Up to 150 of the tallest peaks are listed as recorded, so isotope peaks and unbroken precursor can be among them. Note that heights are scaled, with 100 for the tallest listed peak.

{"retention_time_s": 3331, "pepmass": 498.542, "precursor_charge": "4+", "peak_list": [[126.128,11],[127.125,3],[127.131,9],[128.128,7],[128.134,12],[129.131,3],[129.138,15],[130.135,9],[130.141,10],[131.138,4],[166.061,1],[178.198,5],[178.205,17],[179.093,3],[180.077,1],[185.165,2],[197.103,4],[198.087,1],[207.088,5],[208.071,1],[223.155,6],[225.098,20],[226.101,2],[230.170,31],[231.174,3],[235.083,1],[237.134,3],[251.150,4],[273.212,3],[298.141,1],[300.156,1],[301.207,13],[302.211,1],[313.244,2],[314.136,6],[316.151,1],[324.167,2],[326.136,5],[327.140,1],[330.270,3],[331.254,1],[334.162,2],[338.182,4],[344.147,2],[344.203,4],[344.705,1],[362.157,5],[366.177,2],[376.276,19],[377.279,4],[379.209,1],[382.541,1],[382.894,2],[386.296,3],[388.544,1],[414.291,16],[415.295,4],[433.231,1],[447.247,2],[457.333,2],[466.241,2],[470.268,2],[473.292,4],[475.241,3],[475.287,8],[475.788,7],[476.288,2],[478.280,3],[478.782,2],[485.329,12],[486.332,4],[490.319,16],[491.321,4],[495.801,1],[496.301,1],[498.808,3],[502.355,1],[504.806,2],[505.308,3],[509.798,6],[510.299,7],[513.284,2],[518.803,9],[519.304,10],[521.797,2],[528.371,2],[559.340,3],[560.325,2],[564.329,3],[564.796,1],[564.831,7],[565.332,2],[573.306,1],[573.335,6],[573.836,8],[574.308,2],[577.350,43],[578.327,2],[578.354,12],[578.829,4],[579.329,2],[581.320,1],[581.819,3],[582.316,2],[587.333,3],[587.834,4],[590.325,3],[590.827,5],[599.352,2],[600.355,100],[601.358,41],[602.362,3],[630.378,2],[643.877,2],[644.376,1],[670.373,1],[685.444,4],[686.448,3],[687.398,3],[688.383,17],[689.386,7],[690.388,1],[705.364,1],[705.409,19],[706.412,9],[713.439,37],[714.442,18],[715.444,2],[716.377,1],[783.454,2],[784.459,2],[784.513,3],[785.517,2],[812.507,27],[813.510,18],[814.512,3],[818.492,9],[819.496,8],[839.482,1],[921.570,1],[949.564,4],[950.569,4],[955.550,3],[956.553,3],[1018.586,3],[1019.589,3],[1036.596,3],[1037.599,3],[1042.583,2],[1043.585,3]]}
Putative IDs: {"[TMT6plex]-ALADLVHSHIQSNK[TMT6plex]": "99%"}
Modifications: a TMT 6/10/11-plex tag on the N-terminus and a TMT 6/10/11-plex tag on K14
Elemental formula: C82[13C]8H149N23[15N]2O25
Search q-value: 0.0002
Residues the ladder does not order: none
Interpreted peaks: 126.13 is tag reporter; 127.13 is tag reporter; 127.13 is tag reporter; 128.13 is tag reporter; 128.13 is tag reporter; 129.13 is tag reporter; 129.14 is tag reporter; 130.14 is tag reporter; 130.14 is tag reporter; 131.14 is tag reporter; 197.10 is internal HS-CO; 207.09 is internal HS-H2O; 223.16 is internal HI-CO; 225.10 is internal HS; 226.10 is internal HS+i; 230.17 is intact tag; 231.17 is intact tag+i; 237.13 is internal VH; 251.15 is internal HI; 273.21 is a1; 300.16 is internal LAD; 301.21 is b1; 302.21 is b1+i; 324.17 is internal VHS; 338.18 is internal SHI; 344.15 is internal HSH-H2O; 344.20 is y4-H2O²⁺; 344.71 is y4-H2O²⁺+i; 362.16 is internal HSH; 376.28 is y1; 377.28 is y1+i; 379.21 is internal HIQ; 386.30 is a2; 414.29 is b2; 415.30 is b2+i; 457.33 is a3; 466.24 is internal SHIQ; 473.29 is y2-NH3; 475.24 is internal HSHI; 475.29 is b7²⁺; 475.79 is b7²⁺+i; 476.29 is b7²⁺+2i; 478.28 is y6²⁺; 478.78 is y6²⁺+i; 485.33 is b3; 486.33 is b3+i; 490.32 is y2; 491.32 is y2+i; 509.80 is b8-H2O²⁺; 510.30 is b8-H2O²⁺+i; 513.28 is y7-NH3²⁺; 518.80 is b8²⁺; 519.30 is b8²⁺+i; 521.80 is y7²⁺; 559.34 is y3-H2O; 560.33 is y3-NH3; 577.35 is y3; 578.33 is b9-H2O²⁺; 578.35 is y3+i; 581.32 is y8-H2O²⁺; 587.33 is b9²⁺; 587.83 is b9²⁺+i; 590.33 is y8²⁺; 600.36 is b4; 601.36 is b4+i; 602.36 is b4+2i; 643.88 is b10²⁺; 644.38 is b10²⁺+i; 685.44 is a5; 686.45 is a5+i; 687.40 is y4-H2O; 688.38 is y4-NH3; 689.39 is y4-NH3+i; 690.39 is y4-NH3+2i; 705.41 is y4; 706.41 is y4+i; 713.44 is b5; 714.44 is b5+i; 715.44 is b5+2i; 784.51 is a6; 785.52 is a6+i; 812.51 is b6; 813.51 is b6+i; 814.51 is b6+2i; 818.49 is y5; 819.50 is y5+i; 921.57 is a7; 949.56 is b7; 950.57 is b7+i; 955.55 is y6; 956.55 is y6+i; 1018.59 is b8-H2O; 1019.59 is b8-H2O+i; 1036.60 is b8; 1037.60 is b8+i; 1042.58 is y7; 1043.59 is y7+i

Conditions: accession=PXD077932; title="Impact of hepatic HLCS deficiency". Sample origin: Mus musculus. Sample details: run type: fraction series; material: liver; genotype: Hlcs floxed; time: 24 h fasted; tmt mix: eGFP-injected control and iCre-injected Hlcs liver knockout; fraction: 12. Proteins were digested with trypsin. These are HCD spectra acquired on Orbitrap Fusion Lumos.